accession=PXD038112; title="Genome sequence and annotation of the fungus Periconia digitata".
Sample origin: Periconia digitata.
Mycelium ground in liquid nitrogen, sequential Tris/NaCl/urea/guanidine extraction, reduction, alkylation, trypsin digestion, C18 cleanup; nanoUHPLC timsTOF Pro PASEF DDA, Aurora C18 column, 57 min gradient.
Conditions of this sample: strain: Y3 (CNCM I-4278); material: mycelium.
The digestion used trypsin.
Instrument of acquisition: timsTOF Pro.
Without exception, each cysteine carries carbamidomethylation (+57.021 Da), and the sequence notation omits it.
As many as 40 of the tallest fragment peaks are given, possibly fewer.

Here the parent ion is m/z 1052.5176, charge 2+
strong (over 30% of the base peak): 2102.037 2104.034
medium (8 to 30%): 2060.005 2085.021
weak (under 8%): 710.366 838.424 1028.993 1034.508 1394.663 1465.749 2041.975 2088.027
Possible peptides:
1) VEEAPLAPVTAVVDGTSEAPK and an aluminium ion in place of three protons (+23.958 Da), position not fixed by the fragments, low
Explained peaks:
ion	m/z
y14	1394.663
y17++	838.424
b7	710.366
parent	2104.034